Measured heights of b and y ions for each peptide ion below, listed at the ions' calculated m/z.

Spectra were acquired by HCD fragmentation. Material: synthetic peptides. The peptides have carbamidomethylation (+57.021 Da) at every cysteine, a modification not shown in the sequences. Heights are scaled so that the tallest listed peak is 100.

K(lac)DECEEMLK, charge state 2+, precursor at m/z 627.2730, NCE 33
(147.113,100) <y1>
(260.197,4) <y2>
(391.237,80) <y3>
(445.193,3) <b3>

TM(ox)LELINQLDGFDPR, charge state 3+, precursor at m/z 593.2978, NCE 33
(175.119,12) <y1>
(249.090,9) <b2>
(272.172,100) <y2>
(362.174,6) <b3>
(491.217,14) <b4>
(591.289,10) <y5>
(604.301,19) <b5>
(706.315,21) <y6>
(717.385,7) <b6>
(819.400,7) <y7>
(831.428,2) <b7>
(947.458,2) <y8>
(959.487,2) <b8>
(1061.501,1) <y9>

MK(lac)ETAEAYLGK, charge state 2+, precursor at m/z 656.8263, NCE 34
(147.113,14) <y1>
(204.134,61) <y2>
(317.218,48) <y3>
(332.164,72) <b2>
(461.206,27) <b3>
(480.282,39) <y4>
(551.319,32) <y5>
(562.254,3) <b4>
(591.306,6) <y10²⁺>
(633.291,3) <b5>
(680.361,21) <y6>
(751.398,25) <y7>
(762.334,3) <b6>
(833.371,6) <b7>
(852.446,67) <y8>
(981.489,100) <y9>
(996.434,2) <b8>
(1181.605,17) <y10>

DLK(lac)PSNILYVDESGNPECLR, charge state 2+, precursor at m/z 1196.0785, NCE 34
(175.119,58) <y1>
(229.118,20) <b2>
(288.203,18) <y2>
(429.234,100) <b3>
(727.362,9) <b6>
(840.446,10) <b7>
(845.393,9) <y7>

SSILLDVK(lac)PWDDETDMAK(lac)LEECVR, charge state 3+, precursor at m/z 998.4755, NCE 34
(175.071,6) <b2>
(175.119,100) <y1>
(274.187,14) <y2>
(288.155,55) <b3>
(401.239,40) <b4>
(514.324,13) <b5>
(629.350,17) <b6>
(728.419,9) <b7>
(928.535,8) <b8>

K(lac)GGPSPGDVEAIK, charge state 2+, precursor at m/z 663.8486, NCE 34
(147.113,21) <y1>
(258.145,34) <b2>
(260.197,9) <y2>
(315.166,68) <b3>
(331.234,11) <y3>
(384.680,1) <b8²⁺>
(412.219,2) <b4>
(414.727,20) <y8²⁺>
(434.214,2) <b9²⁺>
(458.243,2) <y9²⁺>
(460.277,15) <y4>
(498.735,2) <b10²⁺>
(499.251,9) <b5>
(506.769,6) <y10²⁺>
(535.280,2) <y11²⁺>
(559.345,17) <y5>
(563.791,2) <y12²⁺>
(653.325,1) <b7>
(674.372,4) <y6>
(731.393,12) <y7>
(768.352,7) <b8>
(828.446,100) <y8>
(867.421,6) <b9>
(915.478,22) <y9>
(996.463,5) <b10>
(1012.531,40) <y10>
(1067.500,7) <b11>
(1069.552,39) <y11>
(1126.574,46) <y12>
(1180.584,2) <b12>

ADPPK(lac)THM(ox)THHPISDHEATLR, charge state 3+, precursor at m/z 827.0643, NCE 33
(175.119,11) <y1>
(363.698,2) <y6²⁺>
(460.288,11) <y4>
(464.728,4) <y8²⁺>
(569.796,30) <y10²⁺>
(589.330,4) <y5>
(638.326,12) <y11²⁺>
(706.855,3) <y12²⁺>
(726.389,35) <y6>
(841.416,4) <y7>
(899.426,5) <y15²⁺>
(928.448,17) <y8>
(949.950,7) <y16²⁺>
(1041.532,8) <y9>
(1138.585,100) <y10>
(1275.644,9) <y11>